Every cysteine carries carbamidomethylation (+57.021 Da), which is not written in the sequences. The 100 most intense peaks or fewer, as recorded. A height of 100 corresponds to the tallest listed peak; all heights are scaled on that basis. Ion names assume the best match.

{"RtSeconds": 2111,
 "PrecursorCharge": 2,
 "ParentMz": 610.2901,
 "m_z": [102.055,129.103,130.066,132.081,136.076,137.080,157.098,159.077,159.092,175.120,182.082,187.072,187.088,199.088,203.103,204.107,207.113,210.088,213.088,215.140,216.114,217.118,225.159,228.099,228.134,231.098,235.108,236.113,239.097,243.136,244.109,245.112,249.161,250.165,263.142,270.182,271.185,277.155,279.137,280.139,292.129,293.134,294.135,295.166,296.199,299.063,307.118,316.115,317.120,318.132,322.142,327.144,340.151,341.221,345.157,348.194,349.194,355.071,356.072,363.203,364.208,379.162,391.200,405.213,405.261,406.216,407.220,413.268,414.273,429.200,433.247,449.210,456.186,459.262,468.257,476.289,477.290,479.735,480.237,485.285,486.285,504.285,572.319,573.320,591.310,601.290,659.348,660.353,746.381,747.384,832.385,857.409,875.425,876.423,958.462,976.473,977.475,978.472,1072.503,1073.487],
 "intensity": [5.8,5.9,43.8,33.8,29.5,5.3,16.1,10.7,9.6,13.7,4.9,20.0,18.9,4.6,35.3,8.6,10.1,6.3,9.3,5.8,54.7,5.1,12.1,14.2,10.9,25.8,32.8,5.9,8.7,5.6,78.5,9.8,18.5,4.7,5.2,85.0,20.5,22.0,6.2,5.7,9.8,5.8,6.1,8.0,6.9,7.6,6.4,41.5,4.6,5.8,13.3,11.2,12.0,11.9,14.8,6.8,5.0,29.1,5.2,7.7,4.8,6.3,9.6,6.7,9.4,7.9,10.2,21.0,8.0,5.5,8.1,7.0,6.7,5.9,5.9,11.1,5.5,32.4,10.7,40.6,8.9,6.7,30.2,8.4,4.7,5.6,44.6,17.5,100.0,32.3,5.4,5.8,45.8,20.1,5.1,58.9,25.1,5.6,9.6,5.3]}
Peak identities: 175.120: y1 +R, 485.285: y4 +PNV, 572.319: y5 +S, 659.348: y6 +S, 746.381: y7 +S, 875.425: y8 +E, 976.473: y9 +T, 244.109: b2 +GW, 345.157: b3 +T, 468.257: y4-NH3, 857.409: y8-H2O, 958.462: y9-H2O, 479.735: y9-H2O(2+), 327.144: b3-H2O, 456.186: b4-H2O, 216.114: a2, 601.290: precursor-H2O(2+), 318.132: int. TES, 102.055: imm E, 159.092: imm W, 217.118: a2 M+1, 245.112: b2 M+1, 480.237: y9-H2O(2+) M+1, 486.285: y4 M+1, 573.320: y5 M+1, 660.353: y6 M+1, 747.384: y7 M+1, 876.423: y8 M+1, 977.475: y9 M+1, 978.472: y9 M+2
Call: GWTESSSPNVR
Certainty: firm
Modified residues: none | Chemical formula: C51H78N16O19 | Share of listed intensity explained: 44% | Order taken from the database: G1-W2, P8-V10

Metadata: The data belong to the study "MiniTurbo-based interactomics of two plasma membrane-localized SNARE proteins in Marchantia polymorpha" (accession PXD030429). The sample is from Marchantia polymorpha. Streptavidin or Myc-Trap pulldown, on-bead trypsin digestion, stage-tip desalting; nanoLC C18 (EASY-nLC) coupled to Q Exactive (Plus), DDA Top10/Top15 HCD. Digestion enzyme: trypsin. These are HCD spectra acquired on Q Exactive.